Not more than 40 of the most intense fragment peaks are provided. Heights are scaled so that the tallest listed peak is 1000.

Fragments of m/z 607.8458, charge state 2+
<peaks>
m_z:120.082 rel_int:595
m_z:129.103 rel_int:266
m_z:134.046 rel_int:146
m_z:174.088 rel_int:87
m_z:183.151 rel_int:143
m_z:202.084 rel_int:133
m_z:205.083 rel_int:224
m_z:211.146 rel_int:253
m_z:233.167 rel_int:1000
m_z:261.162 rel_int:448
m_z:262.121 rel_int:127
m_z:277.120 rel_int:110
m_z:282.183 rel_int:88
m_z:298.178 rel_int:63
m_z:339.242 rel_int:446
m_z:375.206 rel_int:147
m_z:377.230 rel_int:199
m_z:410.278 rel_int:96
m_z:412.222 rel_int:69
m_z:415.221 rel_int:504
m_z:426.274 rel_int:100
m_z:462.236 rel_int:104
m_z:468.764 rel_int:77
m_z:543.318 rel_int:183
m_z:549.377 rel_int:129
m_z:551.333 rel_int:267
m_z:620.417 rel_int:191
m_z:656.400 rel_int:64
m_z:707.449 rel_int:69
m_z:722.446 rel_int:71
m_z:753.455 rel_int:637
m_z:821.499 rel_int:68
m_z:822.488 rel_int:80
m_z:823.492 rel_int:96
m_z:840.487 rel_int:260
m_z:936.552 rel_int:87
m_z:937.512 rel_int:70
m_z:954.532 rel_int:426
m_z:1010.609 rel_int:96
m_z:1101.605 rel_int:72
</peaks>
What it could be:
1. LFNSPLKPLAD - firm
Mods: none; Chemical formula: C57H91N13O16; Theoretical neutral mass: 1213.6707 Da; Mass error: +5.2 ppm; Bonds covered: 9 of 10; Residues the ladder does not order: P8-L9
Matched peaks:
<peaks>
m_z:120.082 rel_int:595 ion:immonium F
m_z:129.103 rel_int:266 ion:?
m_z:134.046 rel_int:146 ion:y1
m_z:174.088 rel_int:87 ion:NS-CO internal
m_z:183.151 rel_int:143 ion:PL-CO internal
m_z:202.084 rel_int:133 ion:NS internal
m_z:205.083 rel_int:224 ion:y2
m_z:211.146 rel_int:253 ion:PL internal
m_z:233.167 rel_int:1000 ion:a2
m_z:261.162 rel_int:448 ion:b2
m_z:262.121 rel_int:127 ion:FN internal
m_z:277.120 rel_int:110 ion:?
m_z:282.183 rel_int:88 ion:PLA internal
m_z:298.178 rel_int:63 ion:SPL internal
m_z:339.242 rel_int:446 ion:PLK internal
m_z:375.206 rel_int:147 ion:b3
m_z:377.230 rel_int:199 ion:y7++
m_z:410.278 rel_int:96 ion:KPLA internal
m_z:412.222 rel_int:69 ion:NSPL internal
m_z:415.221 rel_int:504 ion:y4
m_z:426.274 rel_int:100 ion:SPLK internal
m_z:462.236 rel_int:104 ion:b4
m_z:468.764 rel_int:77 ion:y9-H2O++
m_z:543.318 rel_int:183 ion:y5
m_z:549.377 rel_int:129 ion:PLKPL internal
m_z:551.333 rel_int:267 ion:?
m_z:620.417 rel_int:191 ion:PLKPLA internal
m_z:656.400 rel_int:64 ion:y6
m_z:707.449 rel_int:69 ion:?
m_z:722.446 rel_int:71 ion:?
m_z:753.455 rel_int:637 ion:y7
m_z:821.499 rel_int:68 ion:?
m_z:822.488 rel_int:80 ion:?
m_z:823.492 rel_int:96 ion:?
m_z:840.487 rel_int:260 ion:y8
m_z:936.552 rel_int:87 ion:?
m_z:937.512 rel_int:70 ion:y9-NH3
m_z:954.532 rel_int:426 ion:y9
m_z:1010.609 rel_int:96 ion:b9
m_z:1101.605 rel_int:72 ion:y10
</peaks>

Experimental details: Sample origin: Homo sapiens. Fragment ions were generated by HCD.